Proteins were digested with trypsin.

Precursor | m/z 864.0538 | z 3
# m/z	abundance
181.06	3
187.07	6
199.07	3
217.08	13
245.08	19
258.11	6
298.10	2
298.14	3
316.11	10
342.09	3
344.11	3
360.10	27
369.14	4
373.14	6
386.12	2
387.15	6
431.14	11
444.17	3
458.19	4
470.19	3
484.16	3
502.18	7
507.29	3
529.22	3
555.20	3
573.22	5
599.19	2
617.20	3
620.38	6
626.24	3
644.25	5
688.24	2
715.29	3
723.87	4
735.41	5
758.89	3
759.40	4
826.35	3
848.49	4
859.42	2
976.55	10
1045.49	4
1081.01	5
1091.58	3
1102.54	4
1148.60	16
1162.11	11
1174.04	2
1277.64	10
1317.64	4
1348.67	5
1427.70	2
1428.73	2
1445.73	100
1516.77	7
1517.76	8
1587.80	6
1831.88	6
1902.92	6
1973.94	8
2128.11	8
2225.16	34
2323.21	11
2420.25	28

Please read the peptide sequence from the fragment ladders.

At charge 3+, a precursor m/z of 864.0538 gives a neutral mass of 2589.140 Da.

The y series goes from the C-terminus, and its starting value is water plus a proton (19.018):
y(n) 507.29: +488.27 = a gap that this step does not resolve
y(n) 620.38: +113.09 = L/I
y(n) 735.41: +115.03 = D
y(n) 848.49: +113.08 = L/I
y(n) 976.55: +128.06 = a mass that would fit Q, or A + G
y(n) 1091.58: +115.03 = D
y(n) 1148.60: +57.02 = G
y(n) 1277.64: +129.04 = E
y(n) 1348.67: +71.03 = A
y(n) 1445.73: +97.06 = P
y(n) 1516.77: +71.04 = A
y(n) 1587.80: +71.03 = A
y(n) 1831.88: +244.08 = a mass that would fit D + E, or M(+15.99) + P
y(n) 1902.92: +71.04 = A
y(n) 1973.94: +71.02 = A
Final y -> MH+: 616.21 = a gap that this step does not resolve

Series: b; read from: N-terminus; start: a proton (1.007):
b2 245.08: +244.07 = a mass that would fit D + E, or M(+15.99) + P
b3 360.10: +115.02 = D
b4 431.14: +71.04 = A
b5 502.18: +71.04 = A
b6 617.20: +115.02 = D
b7 688.24: +71.04 = A

Together the steps give [244.07]DAADAA[244.08]AAPAEGD[128.06]LDL[488.27], with each open stretch written as its mass. L = Leu or Ile.

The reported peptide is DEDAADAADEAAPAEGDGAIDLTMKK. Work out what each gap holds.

244.07 = DE (calculated 244.070)
244.08 = DE (calculated 244.070)
128.06 = GA (calculated 128.059)
488.27 = TMKK (calculated 488.278)
Total: 2589.139 Da calculated, 2589.140 Da from the precursor.

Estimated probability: 0.99
Identified fragments: y4 = 507.29, y5 +L = 620.38, y6 +D = 735.41, y7 +I = 848.49, y9 +GA = 976.55, y10 +D = 1091.58, y11 +G = 1148.60, y12 +E = 1277.64, y13 +A = 1348.67, y14 +P = 1445.73, y15 +A = 1516.77, y15^2+ = 758.89, y16 +A = 1587.80, y18 +DE = 1831.88, y19 +A = 1902.92, y20 +A = 1973.94, b2 +DE = 245.08, b3 +D = 360.10, b4 +A = 431.14, b5 +A = 502.18, b6 +D = 617.20, b7 +A = 688.24, b3-18 = 342.09, b5-18 = 484.16, b6-18 = 599.19, a2 = 217.08, internal DA = 187.07, internal DAA = 258.11, internal EDA-18 = 298.10, internal PAE = 298.14, internal EDA = 316.11, internal DAAD = 373.14, internal EDAA = 387.15, internal PAEGD = 470.19, y15 iso1 = 1517.76